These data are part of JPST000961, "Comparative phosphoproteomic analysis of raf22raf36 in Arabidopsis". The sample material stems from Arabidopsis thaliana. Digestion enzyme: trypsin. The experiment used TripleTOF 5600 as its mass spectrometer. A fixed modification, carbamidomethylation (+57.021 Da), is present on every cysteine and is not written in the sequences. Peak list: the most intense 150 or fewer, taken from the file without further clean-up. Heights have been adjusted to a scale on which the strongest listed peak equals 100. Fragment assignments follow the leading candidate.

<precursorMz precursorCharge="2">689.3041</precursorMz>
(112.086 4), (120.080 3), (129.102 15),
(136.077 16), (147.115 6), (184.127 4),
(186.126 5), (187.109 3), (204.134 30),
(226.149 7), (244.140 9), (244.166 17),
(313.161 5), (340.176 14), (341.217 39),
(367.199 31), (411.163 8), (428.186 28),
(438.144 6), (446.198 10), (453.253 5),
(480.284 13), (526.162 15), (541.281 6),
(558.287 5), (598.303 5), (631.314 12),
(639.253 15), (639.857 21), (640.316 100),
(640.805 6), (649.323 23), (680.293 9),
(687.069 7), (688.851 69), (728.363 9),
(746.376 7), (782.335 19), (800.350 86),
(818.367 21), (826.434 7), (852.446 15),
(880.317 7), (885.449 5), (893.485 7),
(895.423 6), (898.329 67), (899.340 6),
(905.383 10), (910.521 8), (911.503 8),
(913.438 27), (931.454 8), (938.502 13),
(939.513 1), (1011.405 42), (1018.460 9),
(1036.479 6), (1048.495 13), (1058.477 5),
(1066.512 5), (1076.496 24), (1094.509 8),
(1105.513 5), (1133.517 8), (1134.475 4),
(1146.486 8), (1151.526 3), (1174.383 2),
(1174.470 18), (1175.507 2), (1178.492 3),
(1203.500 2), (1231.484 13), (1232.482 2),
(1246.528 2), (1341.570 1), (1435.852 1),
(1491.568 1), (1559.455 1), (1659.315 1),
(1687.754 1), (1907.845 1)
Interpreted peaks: y1 147.115, y2 204.134, y3 367.199, y4 480.284, y8 852.446, y10 1134.475, b2 244.140, b4 526.162, b5 639.253, b8 898.329, b9 1011.405, b10 1174.470, b11 1231.484, y1-H2O 129.102, y2-NH3 187.109, y10-H3PO4 1036.479, b3-H3PO4 313.161, b4-H3PO4 428.186, b5-H3PO4 541.281, b6-H3PO4 598.303, b8-H3PO4 800.350, b8-H2O 880.317, b9-H3PO4 913.438, b10-H3PO4 1076.496, b11-H3PO4 1133.517, a10 1146.486, a11 1203.500, p-H3PO4++ 640.316, p-H2O++ 680.293, imm R-NH3 112.086, imm Y 136.077, b8 iso1 899.340, b11 iso1 1232.482
Possible identities:
- SRS[+79.9663]DLGSDLYGK (very high)
Molecular formula: C54H89N16O24P; Calculated mass: 1376.5973 Da; Error: -2.7 ppm; Share of listed intensity explained: 58%; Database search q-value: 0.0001; Stretches of unproven order: S1-R2, S3-D4, G6-D8